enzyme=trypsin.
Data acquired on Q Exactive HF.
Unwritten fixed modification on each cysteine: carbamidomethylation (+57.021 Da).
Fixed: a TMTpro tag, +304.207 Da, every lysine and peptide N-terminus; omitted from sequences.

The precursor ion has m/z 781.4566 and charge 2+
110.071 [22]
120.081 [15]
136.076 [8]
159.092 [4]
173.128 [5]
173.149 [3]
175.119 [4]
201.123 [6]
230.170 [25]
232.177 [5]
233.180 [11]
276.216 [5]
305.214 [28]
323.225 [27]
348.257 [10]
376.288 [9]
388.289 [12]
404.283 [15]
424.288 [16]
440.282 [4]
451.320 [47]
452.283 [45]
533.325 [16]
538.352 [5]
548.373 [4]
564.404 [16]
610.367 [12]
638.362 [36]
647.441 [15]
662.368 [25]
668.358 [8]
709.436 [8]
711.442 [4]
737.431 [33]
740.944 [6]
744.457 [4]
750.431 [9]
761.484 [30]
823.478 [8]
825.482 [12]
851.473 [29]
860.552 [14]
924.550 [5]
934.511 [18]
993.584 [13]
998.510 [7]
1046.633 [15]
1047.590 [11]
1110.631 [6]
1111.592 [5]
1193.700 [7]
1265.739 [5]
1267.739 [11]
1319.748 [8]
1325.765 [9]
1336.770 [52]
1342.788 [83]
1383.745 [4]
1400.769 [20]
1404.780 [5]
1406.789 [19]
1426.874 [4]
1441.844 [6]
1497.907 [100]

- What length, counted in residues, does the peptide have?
  Residues: 7.

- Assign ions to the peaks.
  immonium F	120.08
immonium W	159.09
tag ion	305.21
a1	424.29
y1	451.32
b1	452.28
y2	564.40
a2	610.37
b2	638.36
y3-CH4SO	647.44
a3	709.44
y3	711.44
b3	737.43
y4-CH4SO	761.48
a4	823.48
y4	825.48
b4	851.47
y5-CH4SO	860.55
y5	924.55
b5-CH4SO	934.51
b5	998.51
y6-CH4SO	1046.63
b6-CH4SO	1047.59
y6	1110.63
b6	1111.59

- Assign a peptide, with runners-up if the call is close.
  FWVNM(ox)IK, 99%

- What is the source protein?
  Plexin-A4 (Plxna4, D3ZES7), residues 1746 to 1752; the same sequence is also encoded elsewhere (other genes: 1).

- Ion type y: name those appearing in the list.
  y1, y2, y3, y4, y5 and y6.

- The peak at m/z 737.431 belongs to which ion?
  At m/z 737.431 the ion is b3, which denotes the first 3 residues (FWV), charge 1+.